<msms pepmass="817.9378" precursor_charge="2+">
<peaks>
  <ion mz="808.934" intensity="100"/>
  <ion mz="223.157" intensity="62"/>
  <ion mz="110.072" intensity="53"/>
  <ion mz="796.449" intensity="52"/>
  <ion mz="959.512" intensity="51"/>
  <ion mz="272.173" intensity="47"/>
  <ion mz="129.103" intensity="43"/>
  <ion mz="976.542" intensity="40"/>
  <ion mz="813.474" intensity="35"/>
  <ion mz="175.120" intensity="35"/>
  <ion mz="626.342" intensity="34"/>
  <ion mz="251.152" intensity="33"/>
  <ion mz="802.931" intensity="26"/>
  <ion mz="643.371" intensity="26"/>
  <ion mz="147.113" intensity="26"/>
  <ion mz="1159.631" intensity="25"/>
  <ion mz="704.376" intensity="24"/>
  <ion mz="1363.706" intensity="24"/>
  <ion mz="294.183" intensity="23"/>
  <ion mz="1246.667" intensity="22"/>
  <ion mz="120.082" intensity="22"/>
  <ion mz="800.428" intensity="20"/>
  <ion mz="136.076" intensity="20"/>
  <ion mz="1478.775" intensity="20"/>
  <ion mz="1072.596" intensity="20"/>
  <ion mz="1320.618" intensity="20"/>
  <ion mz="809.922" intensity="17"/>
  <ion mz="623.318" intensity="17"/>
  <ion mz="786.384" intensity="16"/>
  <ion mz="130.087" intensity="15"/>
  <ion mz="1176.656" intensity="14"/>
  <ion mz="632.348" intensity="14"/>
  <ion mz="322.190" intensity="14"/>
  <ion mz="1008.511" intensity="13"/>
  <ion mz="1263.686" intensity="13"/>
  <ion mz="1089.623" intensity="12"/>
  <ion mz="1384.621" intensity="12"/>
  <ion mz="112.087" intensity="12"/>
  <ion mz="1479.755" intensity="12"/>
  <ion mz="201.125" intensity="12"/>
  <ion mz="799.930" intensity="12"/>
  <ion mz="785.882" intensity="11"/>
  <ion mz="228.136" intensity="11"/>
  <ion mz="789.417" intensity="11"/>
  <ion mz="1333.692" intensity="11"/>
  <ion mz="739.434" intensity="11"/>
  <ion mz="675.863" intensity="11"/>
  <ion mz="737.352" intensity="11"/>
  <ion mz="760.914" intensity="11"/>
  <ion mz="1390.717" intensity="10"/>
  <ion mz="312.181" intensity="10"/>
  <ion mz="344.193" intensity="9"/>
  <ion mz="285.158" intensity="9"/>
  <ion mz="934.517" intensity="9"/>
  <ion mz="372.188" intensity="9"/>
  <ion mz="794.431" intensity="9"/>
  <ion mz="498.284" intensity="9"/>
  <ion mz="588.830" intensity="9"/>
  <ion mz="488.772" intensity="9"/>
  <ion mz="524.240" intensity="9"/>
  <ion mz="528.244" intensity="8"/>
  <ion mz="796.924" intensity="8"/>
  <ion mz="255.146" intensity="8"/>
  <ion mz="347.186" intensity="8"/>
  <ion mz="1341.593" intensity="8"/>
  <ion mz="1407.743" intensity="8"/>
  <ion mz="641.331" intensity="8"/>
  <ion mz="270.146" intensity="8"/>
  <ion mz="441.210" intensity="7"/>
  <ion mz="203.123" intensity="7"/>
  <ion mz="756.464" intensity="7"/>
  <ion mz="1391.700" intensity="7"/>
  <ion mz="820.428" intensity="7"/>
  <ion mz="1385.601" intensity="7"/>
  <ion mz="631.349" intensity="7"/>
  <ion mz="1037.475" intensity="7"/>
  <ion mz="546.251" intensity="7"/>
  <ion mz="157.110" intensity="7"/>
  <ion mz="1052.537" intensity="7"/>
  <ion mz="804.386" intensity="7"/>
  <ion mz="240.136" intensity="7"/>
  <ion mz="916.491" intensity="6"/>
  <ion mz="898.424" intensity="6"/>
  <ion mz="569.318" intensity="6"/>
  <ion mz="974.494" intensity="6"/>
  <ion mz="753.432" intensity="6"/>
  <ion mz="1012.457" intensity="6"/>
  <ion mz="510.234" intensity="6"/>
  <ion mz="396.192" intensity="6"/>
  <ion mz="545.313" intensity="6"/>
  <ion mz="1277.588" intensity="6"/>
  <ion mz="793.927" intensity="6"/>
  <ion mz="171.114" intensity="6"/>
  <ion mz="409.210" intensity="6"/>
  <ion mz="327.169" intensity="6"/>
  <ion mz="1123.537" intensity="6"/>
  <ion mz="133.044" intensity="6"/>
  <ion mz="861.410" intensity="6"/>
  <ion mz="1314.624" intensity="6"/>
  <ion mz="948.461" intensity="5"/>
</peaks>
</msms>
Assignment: GGLGSSSLYGLGASRPR, probability 99%
Formula: C69H115N23O23
Calculated mass: 1633.8536 Da
Share of listed intensity explained: 53%
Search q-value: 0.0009
Protein: Keratin, type II cytoskeletal 7 (KRT7, P08729)
Position in protein: 32-48
Taxon: Homo sapiens
Termini: one end was not made by the enzyme
What each peak is: 112.09 = imm(R-NH3) | 136.08 = imm(Y) | 157.11 = y1-H2O+ | 171.11 = int GL | 175.12 = y1+ | 201.13 = int SL | 228.14 = b3+ | 255.15 = y2-NH3+ | 272.17 = y2+ | 285.16 = b4+ | 344.19 = a5+ | 372.19 = b5+ | 441.21 = b6-H2O+ | 488.77 = y9++ | 498.28 = y4-NH3+ | 528.24 = b7-H2O+ | 545.31 = y10++ | 546.25 = b7+ | 569.32 = y5-NH3+ | 588.83 = y11++ | 626.34 = y6-NH3+ | 632.35 = y12++ | 641.33 = b8-H2O+ | 643.37 = y6+ | 675.86 = y13++ | 704.38 = y14++ | 760.91 = y15++ | 796.45 = y8-NH3+ | 804.39 = b9-H2O+ | 808.93 = precursor-H2O++ | 813.47 = y8+ | 861.41 = b10-H2O+ | 959.51 = y9-NH3+ | 974.49 = b11-H2O+ | 976.54 = y9+ | 1072.60 = y10-NH3+ | 1089.62 = y10+ | 1159.63 = y11-NH3+ | 1176.66 = y11+ | 1246.67 = y12-NH3+ | 1263.69 = y12+ | 1333.69 = y13-NH3+ | 1363.71 = b15+ | 1390.72 = y14-NH3+ | 1407.74 = y14+

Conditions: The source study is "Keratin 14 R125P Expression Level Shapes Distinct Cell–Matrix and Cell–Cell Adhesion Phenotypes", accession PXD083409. The origin of the sample is Homo sapiens. Recorded for this sample: material: integrin adhesion complexes from keratinocytes; time: 72 h culture; extract: DTBP-crosslinked integrin adhesion complex isolation, in-gel trypsin digestion. The proteins underwent trypsin digestion. Spectrometer: Q Exactive HF.